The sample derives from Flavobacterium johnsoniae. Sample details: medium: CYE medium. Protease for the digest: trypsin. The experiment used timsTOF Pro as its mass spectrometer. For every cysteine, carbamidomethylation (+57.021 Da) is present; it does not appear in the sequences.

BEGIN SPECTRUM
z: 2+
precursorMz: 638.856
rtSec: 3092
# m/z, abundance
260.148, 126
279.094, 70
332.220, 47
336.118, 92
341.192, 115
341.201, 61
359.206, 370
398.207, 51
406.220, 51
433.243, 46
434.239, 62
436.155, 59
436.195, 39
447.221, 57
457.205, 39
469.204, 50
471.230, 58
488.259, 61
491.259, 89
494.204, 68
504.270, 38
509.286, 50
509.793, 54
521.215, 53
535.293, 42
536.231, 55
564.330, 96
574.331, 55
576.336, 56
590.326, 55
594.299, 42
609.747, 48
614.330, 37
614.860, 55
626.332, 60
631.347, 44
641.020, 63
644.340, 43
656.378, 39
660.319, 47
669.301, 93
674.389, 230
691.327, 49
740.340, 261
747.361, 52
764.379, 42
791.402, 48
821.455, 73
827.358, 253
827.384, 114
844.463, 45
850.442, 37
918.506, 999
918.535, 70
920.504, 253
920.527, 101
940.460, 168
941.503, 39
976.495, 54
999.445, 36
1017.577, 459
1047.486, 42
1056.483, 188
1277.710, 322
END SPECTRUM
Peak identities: y4 at 433.243, y5 +A at 504.270, y7 +GI at 674.389, y8 +F at 821.455, y9 +P at 918.506, y10 +V at 1017.577, y10(2+) at 509.286, b3 +MKV at 359.206, b8 at 844.463, y7-H2O at 656.378, y11-H2O(2+) at 564.330, b3-H2O at 341.201, int. PFGIAQ at 614.330
Match: MKVPFGIAQTGK
Reliability: near certain
Mods: none
Molecular formula: C58H97N15O15S
Calculated monoisotopic mass: 1275.7009 Da
Bonds covered: 6 of 11
From protein: Glycine--tRNA ligase (glyQS, A0A1M5RV21)
Residues: 236-247
Organism: Flavobacterium johnsoniae
Residues the ladder does not order: M1-K2, G6-I7, Q9-K12
Probable co-eluting peptide: GYDLSANNM(ox)FK (2+), giving b3 at 336.118, y5 at 669.301, y6 at 740.340, y8 at 940.460